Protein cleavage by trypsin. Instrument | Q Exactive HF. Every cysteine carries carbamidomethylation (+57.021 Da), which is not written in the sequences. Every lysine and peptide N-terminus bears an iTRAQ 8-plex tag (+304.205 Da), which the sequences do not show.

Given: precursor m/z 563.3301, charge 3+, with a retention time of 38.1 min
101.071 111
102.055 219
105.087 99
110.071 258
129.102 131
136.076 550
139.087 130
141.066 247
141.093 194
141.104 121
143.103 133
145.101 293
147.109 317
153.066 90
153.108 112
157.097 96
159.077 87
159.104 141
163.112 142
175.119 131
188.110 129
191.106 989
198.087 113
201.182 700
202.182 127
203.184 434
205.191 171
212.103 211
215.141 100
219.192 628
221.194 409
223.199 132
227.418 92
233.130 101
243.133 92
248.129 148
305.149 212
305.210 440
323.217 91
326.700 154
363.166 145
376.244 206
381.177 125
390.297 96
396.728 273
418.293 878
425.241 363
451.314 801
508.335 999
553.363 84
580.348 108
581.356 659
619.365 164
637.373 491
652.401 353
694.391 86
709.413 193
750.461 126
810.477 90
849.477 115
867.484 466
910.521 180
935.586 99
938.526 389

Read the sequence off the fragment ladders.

With m/z 563.3301 and charge 3+, the precursor has a neutral mass of 1686.968 Da.

The y series is read from the C-terminus and starts from water plus a proton (19.018):
y1 451.314: +432.296 = K(+304.21)
y2 508.335: +57.021 = G
y3 637.373: +129.038 = E
y4 750.461: +113.088 = L/I
Step from the last y ion to MH+: 937.51 = a gap (residues unknown)

Beginning at a proton (1.007), read the b ions from the N-terminus:
b1 418.293: +417.286 = L/I with the terminal +304.21
b2 581.356: +163.063 = Y
b3 652.401: +71.045 = A
b4 709.413: +57.012 = G
b6 867.484: +158.071 = a mass that would fit A + S, or G + T
b7 938.526: +71.042 = A

Reading, N- to C-terminus: LYAG(158.071 Da)ALEGK (unresolved stretches are given as masses). L is written for L/I.

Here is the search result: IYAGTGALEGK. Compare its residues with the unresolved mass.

158.071 Da is TG, whose residues add up to 158.069.
Its calculated mass is 1686.977 Da, and the precursor gives 1686.968.

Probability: 99%
Interpreted peaks: y1 at 451.314 | y2 at 508.335 | y3 at 637.373 | y4 at 750.461 | b1 at 418.293 | b2 at 581.356 | b3 at 652.401 | b4 at 709.413 | b6 at 867.484 | b7 at 938.526 | y3-H2O at 619.365 | b6-H2O at 849.477 | a1 at 390.297 | a2 at 553.363 | a7 at 910.521 | immonium E at 102.055 | immonium Y at 136.076 | tag ion at 305.210